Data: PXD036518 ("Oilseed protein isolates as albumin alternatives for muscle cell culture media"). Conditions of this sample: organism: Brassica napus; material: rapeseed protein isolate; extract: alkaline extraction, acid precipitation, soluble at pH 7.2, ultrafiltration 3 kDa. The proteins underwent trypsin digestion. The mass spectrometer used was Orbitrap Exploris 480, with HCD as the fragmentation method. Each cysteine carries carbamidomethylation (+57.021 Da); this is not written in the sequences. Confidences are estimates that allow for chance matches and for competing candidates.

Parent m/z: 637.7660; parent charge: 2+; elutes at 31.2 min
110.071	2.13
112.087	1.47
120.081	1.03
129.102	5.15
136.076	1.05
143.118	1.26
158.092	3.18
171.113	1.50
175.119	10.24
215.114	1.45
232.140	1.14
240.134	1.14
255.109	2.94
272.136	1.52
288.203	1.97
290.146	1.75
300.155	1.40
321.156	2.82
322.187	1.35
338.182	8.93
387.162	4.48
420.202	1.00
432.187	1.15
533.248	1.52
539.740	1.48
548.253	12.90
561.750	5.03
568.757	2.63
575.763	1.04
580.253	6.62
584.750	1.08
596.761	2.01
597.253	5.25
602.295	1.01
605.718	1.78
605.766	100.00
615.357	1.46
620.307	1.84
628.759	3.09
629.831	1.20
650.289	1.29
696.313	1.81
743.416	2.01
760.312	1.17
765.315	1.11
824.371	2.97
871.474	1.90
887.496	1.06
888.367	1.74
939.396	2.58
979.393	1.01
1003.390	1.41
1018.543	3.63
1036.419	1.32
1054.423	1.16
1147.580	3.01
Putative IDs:
1) DRDQYSM[+15.9949]MGR	0.50
2) DRDQYSMM[+15.9949]GR	0.50
Same sequence; the site is what is uncertain.
Observed mass: 1273.517 Da
Interpreted peaks, assuming the first: 112.087 (imm R-NH3); 136.076 (imm Y); 158.092 (y1-NH3+); 175.119 (y1+); 215.114 (y2-NH3+); 232.140 (y2+); 255.109 (b2-NH3+); 272.136 (b2+); 387.162 (b3+); 533.248 (y5-CH4SO+); 548.253 (y9-CH4SO++); 580.253 (y9++); 597.253 (y5+); 605.766 (prec-CH4SO++); 628.759 (prec-H2O++); 696.313 (y6-CH4SO+); 760.312 (y6+); 765.315 (b6+); 824.371 (y7-CH4SO+); 888.367 (y7+); 939.396 (y8-CH4SO+); 979.393 (b8-CH4SO+); 1003.390 (y8+); 1036.419 (b9-CH4SO+)